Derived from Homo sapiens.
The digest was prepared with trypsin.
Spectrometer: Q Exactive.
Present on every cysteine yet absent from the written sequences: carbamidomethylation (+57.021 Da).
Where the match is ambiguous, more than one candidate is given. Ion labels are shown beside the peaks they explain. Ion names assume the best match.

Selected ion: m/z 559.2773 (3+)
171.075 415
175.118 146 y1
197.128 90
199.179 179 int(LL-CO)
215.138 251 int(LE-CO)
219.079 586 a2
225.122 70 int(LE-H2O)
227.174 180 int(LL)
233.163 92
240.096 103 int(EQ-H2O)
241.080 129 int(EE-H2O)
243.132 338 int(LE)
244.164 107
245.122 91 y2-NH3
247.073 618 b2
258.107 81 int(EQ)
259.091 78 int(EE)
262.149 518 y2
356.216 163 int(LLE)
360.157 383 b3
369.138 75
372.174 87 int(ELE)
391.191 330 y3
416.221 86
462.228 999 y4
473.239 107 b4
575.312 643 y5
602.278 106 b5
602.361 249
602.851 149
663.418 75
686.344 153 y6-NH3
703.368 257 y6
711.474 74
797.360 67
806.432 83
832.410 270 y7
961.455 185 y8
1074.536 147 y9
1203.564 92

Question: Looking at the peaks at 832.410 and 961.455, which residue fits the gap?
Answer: The residue matching the gap of 129.045 is glutamate (E), residue mass 129.043.

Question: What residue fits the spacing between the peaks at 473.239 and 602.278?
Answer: The two peaks differ by 129.039; this matches glutamate (E), residue mass 129.043.

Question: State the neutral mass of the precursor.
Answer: 1674.810 Da, i.e. (m/z − 1.00728) × 3.

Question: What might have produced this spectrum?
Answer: DMLLELEEQLAESR (99%)

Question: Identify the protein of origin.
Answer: Leucine-rich repeat flightless-interacting protein 1 (LRRFIP1, Q32MZ4), residues 197 to 210.

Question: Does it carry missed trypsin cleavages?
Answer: The peptide contains none.

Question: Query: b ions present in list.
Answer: b2, b3, b4 and b5.